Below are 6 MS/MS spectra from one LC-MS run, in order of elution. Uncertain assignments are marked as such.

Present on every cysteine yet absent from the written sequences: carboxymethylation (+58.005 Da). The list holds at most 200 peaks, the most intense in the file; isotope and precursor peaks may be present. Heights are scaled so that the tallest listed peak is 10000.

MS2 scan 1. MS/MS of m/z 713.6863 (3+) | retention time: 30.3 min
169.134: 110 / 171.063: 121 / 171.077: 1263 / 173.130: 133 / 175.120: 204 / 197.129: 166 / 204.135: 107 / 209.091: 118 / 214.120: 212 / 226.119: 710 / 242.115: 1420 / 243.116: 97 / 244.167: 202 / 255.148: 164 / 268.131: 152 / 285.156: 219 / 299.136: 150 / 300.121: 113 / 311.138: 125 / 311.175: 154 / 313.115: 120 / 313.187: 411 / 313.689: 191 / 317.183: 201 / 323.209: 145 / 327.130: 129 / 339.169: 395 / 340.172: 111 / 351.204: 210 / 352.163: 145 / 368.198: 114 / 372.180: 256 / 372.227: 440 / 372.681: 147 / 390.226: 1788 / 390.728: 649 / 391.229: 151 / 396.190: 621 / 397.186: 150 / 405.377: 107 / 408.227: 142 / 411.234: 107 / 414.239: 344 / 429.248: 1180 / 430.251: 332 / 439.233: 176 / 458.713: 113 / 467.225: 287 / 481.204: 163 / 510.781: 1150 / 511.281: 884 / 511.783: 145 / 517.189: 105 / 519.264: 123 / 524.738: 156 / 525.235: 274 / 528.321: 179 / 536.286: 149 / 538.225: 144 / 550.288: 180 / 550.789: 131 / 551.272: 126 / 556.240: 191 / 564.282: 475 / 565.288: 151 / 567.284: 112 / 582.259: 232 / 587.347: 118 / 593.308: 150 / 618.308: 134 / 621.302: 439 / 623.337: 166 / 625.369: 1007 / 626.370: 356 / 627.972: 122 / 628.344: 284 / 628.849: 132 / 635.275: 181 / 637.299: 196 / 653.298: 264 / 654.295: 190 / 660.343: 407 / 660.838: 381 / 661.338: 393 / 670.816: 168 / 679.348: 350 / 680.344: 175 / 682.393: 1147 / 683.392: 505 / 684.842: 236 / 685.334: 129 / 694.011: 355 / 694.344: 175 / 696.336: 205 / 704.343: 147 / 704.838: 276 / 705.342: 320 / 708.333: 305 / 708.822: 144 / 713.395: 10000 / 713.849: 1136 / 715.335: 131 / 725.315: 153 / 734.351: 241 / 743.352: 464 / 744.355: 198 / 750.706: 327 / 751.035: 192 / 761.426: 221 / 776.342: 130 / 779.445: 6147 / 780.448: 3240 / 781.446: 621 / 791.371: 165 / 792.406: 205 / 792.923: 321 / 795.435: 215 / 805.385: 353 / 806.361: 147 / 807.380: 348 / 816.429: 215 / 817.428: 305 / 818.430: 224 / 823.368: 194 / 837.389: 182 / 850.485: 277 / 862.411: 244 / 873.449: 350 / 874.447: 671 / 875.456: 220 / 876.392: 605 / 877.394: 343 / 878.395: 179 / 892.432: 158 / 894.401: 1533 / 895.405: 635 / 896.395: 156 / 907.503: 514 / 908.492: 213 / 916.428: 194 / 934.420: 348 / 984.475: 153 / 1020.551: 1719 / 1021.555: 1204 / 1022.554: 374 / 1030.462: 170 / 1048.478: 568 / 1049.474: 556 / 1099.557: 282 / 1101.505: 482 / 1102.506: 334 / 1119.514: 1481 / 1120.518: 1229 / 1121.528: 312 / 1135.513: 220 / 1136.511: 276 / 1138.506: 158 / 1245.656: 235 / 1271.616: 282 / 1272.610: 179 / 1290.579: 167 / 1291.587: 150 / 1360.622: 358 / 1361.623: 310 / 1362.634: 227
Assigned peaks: no assignments
Top hit: no confident match

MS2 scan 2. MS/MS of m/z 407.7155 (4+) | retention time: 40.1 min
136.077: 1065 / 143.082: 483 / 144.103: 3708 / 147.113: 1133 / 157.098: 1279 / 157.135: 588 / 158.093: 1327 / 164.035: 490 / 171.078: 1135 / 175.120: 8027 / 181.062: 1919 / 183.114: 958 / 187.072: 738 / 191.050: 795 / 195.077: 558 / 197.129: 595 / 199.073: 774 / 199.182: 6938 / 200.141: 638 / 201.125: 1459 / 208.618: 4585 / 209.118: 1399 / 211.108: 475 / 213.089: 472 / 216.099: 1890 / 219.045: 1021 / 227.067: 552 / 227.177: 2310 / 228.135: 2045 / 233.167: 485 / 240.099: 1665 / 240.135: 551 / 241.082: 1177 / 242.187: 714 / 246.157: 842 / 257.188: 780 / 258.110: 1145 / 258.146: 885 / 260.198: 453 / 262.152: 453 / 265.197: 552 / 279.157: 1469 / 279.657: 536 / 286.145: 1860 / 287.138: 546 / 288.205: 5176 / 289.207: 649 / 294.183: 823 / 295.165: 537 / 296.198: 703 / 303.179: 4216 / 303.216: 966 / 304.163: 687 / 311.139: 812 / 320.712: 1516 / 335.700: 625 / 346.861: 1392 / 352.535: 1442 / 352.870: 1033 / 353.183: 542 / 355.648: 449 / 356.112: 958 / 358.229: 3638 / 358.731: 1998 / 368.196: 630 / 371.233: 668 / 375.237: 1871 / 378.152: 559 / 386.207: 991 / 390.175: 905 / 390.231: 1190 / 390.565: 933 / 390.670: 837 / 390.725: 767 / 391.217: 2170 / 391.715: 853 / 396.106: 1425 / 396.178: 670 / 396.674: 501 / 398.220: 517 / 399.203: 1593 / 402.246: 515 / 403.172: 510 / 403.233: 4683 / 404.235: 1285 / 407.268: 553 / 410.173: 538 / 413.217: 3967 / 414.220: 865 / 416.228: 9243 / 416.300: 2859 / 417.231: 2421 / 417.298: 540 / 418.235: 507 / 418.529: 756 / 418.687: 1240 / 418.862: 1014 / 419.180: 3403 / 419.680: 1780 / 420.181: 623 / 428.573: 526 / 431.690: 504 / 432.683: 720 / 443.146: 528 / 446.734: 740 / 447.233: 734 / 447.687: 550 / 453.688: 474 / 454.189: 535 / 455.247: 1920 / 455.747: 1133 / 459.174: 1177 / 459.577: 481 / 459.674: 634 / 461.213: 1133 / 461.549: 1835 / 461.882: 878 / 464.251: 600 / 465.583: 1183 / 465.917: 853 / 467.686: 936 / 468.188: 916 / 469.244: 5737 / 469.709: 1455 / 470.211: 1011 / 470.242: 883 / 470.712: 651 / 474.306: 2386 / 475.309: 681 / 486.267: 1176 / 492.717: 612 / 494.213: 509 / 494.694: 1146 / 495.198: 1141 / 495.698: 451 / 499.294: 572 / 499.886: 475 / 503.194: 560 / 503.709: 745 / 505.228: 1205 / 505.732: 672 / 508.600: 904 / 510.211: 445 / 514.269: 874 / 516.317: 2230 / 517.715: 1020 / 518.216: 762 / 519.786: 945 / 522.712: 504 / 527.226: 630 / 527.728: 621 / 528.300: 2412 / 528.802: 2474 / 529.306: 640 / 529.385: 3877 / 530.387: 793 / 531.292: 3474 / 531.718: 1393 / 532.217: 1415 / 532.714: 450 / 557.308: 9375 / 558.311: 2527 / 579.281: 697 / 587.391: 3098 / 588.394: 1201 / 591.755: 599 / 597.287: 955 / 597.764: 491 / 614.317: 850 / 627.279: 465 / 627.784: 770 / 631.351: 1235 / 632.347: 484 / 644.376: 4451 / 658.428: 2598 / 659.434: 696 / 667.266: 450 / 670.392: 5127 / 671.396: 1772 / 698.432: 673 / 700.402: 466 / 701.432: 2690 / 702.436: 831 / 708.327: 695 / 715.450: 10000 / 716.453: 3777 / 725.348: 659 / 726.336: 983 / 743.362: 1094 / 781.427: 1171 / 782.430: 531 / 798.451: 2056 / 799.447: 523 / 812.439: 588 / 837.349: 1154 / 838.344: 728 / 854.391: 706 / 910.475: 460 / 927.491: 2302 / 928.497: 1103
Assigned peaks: 175.120 is y1 | 288.205 is y2 | 416.300 is y3 | 529.385 is y4 | 265.197 is y4^2+ | 658.428 is y5 | 715.450 is y6 | 358.229 is y6^2+ | 528.300 is y9^2+ | 352.535 is y9^3+ | 200.141 is b2 | 287.138 is b5^2+ | 158.093 is y1-NH3 | 320.712 is y5-H2O^2+ | 519.786 is y9-NH3^2+ | 632.347 is y11-H2O^2+ | 183.114 is b2-NH3 | 371.233 is internal ELK | 289.207 is y2 isotope | 352.870 is y9^3+ isotope | 358.731 is y6^2+ isotope | 528.802 is y9^2+ isotope | 529.306 is y9^2+ 2nd isotope | 530.387 is y4 isotope | 659.434 is y5 isotope | 716.453 is y6 isotope
Top hit: KAM(ox)PEPQDGELKIR
Conf.: high, 90%
Calculated mass: 1626.8399 Da | Precursor error: -4.3 ppm | Taxon: Sus scrofa

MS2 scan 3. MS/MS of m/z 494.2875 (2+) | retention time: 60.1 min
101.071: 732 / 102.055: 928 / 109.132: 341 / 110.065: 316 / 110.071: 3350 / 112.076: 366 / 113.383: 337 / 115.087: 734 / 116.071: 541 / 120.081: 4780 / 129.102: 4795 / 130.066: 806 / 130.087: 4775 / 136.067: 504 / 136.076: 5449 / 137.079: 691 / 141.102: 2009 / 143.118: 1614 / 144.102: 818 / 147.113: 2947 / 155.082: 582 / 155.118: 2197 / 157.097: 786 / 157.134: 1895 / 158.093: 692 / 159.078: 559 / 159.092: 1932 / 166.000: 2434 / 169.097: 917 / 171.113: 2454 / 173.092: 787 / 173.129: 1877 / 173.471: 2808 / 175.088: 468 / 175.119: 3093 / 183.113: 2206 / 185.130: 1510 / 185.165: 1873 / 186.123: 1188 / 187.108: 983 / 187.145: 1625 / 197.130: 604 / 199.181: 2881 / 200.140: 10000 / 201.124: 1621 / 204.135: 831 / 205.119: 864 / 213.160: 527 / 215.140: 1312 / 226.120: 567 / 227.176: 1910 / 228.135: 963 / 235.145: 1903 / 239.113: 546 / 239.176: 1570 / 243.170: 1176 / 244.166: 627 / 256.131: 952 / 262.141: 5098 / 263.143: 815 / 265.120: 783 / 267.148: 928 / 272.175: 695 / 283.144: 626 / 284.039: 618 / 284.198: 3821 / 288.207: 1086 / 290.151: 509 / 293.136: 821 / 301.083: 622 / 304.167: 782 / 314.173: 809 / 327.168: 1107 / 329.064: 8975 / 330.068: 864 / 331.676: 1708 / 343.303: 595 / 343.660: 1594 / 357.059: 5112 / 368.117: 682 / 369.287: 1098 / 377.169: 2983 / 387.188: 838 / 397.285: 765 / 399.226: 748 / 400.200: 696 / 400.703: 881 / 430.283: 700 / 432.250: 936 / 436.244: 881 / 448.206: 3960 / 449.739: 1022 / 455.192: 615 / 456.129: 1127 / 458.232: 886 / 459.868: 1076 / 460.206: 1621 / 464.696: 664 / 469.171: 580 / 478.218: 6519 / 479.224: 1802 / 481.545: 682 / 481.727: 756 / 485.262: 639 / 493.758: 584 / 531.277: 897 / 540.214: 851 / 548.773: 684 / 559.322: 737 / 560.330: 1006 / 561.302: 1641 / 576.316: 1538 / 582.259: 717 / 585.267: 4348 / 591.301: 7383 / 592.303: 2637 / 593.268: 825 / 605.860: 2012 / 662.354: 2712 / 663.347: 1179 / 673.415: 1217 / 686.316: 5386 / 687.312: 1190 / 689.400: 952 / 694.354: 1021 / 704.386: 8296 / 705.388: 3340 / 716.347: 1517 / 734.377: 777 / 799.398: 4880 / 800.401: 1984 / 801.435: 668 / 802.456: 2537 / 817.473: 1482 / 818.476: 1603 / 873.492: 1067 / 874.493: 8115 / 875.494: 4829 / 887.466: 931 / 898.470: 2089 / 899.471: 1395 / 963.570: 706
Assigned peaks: 175.119 is y1 | 430.283 is y4 | 591.301 is y5 | 704.386 is y6 | 817.473 is y7 | 874.493 is y8 | 171.113 is b2 | 284.198 is b3 | 397.285 is b4 | 158.093 is y1-NH3 | 143.118 is a2 | 369.287 is a4 | 592.303 is y5 isotope | 705.388 is y6 isotope | 875.494 is y8 isotope
Top hit: LGLLCVGVR
Conf.: moderate, 65%
Other possibilities: another sequence or form - very low, 35%

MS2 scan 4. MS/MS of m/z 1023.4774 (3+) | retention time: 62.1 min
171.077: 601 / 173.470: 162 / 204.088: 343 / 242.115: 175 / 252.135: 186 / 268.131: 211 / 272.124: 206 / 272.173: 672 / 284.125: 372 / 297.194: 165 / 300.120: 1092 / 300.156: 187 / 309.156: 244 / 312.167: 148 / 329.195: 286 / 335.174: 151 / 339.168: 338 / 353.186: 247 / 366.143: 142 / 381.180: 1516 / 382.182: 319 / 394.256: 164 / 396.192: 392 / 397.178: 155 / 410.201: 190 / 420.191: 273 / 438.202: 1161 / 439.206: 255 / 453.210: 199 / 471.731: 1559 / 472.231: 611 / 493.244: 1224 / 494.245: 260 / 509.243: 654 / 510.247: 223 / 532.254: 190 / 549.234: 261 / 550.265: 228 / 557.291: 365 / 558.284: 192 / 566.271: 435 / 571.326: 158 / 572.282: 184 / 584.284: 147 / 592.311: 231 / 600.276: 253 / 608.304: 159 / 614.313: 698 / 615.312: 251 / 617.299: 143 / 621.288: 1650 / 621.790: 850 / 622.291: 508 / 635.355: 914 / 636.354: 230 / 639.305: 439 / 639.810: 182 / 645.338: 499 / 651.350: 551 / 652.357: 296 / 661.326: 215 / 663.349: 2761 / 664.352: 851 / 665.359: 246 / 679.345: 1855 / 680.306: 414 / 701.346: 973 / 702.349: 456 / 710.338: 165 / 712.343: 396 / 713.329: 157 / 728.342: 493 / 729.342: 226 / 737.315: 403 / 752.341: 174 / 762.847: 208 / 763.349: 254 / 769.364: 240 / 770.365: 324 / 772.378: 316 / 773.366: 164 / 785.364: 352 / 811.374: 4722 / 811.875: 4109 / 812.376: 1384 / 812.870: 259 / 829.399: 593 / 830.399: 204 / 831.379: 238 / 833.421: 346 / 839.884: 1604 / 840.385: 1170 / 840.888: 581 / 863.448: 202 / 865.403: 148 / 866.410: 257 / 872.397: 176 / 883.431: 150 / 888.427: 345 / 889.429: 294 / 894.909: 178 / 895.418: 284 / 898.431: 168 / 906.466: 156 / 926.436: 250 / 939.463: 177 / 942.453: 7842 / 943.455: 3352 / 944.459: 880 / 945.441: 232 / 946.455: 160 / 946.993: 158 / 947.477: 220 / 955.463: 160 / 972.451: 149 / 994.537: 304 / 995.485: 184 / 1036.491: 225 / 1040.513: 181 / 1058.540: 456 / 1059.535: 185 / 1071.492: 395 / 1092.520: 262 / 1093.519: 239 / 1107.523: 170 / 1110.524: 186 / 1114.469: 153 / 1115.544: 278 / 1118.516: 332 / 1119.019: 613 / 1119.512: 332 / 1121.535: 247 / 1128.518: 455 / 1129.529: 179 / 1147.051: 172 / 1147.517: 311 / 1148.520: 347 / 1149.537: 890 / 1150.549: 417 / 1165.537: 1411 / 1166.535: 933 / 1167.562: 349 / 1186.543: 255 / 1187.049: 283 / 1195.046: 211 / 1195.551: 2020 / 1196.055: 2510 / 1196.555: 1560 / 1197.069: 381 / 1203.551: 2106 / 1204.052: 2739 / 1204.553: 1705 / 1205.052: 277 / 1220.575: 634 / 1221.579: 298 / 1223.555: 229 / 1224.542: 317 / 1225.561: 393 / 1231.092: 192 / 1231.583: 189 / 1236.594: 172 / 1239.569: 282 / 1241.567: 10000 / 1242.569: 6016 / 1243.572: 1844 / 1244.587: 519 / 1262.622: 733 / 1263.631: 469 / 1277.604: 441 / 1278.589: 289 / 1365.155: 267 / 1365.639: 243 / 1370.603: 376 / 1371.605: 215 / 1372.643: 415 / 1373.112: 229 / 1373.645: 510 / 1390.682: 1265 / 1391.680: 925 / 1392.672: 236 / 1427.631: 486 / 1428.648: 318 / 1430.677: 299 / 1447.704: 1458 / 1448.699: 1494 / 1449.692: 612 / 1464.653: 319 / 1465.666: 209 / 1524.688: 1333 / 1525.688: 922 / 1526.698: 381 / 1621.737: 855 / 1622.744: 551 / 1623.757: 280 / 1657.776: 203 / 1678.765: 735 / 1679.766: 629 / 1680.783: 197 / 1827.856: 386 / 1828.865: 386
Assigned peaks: no assignments
Top hit: unidentified

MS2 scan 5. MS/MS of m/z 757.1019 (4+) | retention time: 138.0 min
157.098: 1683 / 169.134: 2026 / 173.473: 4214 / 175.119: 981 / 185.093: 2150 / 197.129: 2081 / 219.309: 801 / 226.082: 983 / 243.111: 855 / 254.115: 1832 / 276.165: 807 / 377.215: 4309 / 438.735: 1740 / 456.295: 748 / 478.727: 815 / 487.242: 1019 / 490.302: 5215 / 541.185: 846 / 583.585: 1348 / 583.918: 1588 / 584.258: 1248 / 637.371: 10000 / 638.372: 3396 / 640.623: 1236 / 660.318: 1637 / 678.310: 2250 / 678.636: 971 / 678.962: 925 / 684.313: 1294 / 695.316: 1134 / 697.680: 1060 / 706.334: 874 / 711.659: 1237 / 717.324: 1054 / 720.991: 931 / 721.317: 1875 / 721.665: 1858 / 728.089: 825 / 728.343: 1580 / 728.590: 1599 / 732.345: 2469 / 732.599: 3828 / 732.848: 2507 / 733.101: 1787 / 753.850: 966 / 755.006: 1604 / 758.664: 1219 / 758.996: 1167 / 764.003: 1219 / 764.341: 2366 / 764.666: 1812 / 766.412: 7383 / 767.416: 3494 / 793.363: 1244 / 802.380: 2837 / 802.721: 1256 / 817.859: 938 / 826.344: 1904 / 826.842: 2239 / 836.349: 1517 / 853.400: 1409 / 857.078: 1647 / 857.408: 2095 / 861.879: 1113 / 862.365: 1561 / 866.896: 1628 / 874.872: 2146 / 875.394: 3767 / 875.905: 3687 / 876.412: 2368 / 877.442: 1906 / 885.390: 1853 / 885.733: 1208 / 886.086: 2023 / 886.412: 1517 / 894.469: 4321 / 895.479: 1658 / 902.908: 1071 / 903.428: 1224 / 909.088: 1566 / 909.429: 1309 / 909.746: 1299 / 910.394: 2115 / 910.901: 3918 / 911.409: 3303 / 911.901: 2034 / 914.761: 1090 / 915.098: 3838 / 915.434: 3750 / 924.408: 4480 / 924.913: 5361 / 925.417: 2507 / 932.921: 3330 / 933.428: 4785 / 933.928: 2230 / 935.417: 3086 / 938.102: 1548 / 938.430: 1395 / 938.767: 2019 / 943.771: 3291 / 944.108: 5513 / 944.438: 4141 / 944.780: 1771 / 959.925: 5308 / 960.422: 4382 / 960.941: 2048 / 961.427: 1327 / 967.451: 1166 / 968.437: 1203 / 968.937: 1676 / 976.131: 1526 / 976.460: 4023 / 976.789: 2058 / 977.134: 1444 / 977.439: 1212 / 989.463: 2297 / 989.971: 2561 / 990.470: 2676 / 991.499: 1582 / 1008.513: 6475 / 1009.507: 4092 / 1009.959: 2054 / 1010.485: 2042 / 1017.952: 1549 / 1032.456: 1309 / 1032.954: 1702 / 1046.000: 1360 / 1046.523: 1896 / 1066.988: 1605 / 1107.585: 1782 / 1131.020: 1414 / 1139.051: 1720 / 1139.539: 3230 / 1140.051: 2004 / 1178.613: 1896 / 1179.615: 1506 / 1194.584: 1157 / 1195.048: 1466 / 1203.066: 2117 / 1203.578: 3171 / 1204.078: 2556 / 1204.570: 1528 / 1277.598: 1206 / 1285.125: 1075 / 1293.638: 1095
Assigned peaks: no assignments
Top hit: no confident match

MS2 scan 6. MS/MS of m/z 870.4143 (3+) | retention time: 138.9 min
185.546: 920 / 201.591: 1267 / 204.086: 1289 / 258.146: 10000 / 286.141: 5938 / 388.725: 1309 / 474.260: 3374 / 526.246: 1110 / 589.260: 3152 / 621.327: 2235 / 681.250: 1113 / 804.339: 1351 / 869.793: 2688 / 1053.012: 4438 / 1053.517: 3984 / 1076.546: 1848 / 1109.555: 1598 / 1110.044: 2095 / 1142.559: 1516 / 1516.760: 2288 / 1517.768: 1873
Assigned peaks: no assignments
Top hit: unknown

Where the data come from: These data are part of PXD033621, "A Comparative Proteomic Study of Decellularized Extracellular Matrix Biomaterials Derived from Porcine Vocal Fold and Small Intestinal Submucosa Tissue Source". Species sampled: Sus scrofa. Recorded for this sample: material: vocal fold; treatment: decellularized. The peptides come from proteins digested with trypsin. Data were collected on Orbitrap Fusion.